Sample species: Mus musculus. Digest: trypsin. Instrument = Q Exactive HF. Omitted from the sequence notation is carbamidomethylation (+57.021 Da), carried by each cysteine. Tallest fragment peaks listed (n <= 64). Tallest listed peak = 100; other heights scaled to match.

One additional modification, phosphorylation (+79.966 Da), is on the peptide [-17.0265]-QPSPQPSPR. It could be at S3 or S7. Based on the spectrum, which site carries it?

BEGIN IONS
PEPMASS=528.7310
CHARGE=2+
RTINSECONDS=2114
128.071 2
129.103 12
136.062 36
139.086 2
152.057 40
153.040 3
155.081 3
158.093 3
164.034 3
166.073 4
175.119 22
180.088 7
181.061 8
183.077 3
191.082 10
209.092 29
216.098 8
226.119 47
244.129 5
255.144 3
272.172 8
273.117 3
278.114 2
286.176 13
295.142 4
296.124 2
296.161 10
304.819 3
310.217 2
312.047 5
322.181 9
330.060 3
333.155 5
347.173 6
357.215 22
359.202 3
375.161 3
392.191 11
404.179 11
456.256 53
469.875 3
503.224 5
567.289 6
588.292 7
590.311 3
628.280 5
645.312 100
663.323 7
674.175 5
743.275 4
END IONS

The peptide is [-17.0265]-QPS[+79.9663]PQPSPR, with the modification on S3. For y(3)+ at 359.202 and y(4)+ at 456.256, S3 gives a match and placement on S7 gives none.

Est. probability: 0.99
Assigned peaks: 158.09 is y(1)-NH3+, 175.12 is y(1)+, 191.08 is b(2)-H2O+, 209.09 is b(2)+, 255.14 is y(2)-NH3+, 272.17 is y(2)+, 278.11 is b(3)-H3PO4+, 359.20 is y(3)+, 375.16 is b(4)-H3PO4+, 456.26 is y(4)+, 503.22 is b(5)-H3PO4+, 567.29 is y(5)-NH3+